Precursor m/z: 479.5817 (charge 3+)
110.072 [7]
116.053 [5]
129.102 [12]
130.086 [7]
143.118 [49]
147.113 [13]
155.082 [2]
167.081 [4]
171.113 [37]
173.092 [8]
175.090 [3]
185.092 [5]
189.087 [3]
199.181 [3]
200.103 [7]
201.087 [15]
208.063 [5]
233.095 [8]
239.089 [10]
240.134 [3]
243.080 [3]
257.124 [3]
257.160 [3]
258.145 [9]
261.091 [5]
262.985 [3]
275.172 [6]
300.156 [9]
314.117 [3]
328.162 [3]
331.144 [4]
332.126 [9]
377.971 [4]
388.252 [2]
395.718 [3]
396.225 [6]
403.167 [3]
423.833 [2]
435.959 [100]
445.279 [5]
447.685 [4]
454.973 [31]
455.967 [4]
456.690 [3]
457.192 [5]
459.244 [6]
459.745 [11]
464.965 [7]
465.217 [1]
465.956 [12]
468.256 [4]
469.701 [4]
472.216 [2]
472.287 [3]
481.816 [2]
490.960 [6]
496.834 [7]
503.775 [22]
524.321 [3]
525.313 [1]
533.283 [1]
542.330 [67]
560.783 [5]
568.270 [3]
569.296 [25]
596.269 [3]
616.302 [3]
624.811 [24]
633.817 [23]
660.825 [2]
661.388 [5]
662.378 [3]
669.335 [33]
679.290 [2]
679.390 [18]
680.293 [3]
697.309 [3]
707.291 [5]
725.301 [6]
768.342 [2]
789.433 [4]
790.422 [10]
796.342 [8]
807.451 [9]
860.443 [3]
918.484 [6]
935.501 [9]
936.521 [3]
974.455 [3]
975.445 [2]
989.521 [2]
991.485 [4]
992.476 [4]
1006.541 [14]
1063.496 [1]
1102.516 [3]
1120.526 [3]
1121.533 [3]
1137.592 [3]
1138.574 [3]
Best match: VAEMAQQHPGLQK [99%]
PTMs: none
Molecular formula: C61H101N19O19S
Theoretical neutral mass: 1435.7242 Da
Cleavages seen: 12 of 12
Protein: E3 ubiquitin-protein ligase TRIM17 (TRIM17, Q9Y577)
Location: 83-95
Species: Homo sapiens
Measured neutral mass: 1435.723 Da
Labelled peaks:
y5 542.330
a2 143.118
b2 171.113
y12++ 669.335
y10++ 569.296
y11-H2O++ 624.811
y11++ 633.817
y9++ 503.775
y6 679.390
AE internal 201.087
y9 1006.541
y1 147.113
y1-H2O 129.102
y8-NH3++ 459.745
y7-NH3 790.422
y2-NH3 258.145
y8 935.501
b3 300.156
AEM internal 332.126
y7 807.451
EM-CO internal 233.095
AE-CO internal 173.092
y1-NH3 130.086
AQ internal 200.103
imm. H 110.072
PGLQ internal 396.225
y8-NH3 918.484
y2 275.172
y4 445.279
y10-NH3++ 560.783
EM internal 261.091
MAQ internal 331.144
y8++ 468.256
y10 1137.592
AEM-H2O internal 314.117
y2-H2O 257.160
EM-H2O internal 243.080
AEMA internal 403.167
y7-NH3++ 395.718
QQ internal 257.124
b9-H2O 974.455
AQQ internal 328.162
y3 388.252
PG internal 155.082
b9-NH3 975.445
y9-NH3 989.521
y12-NH3++ 660.825

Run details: Sample organism: Homo sapiens. Peptides were produced with trypsin as the protease. Peptide fragmentation: HCD.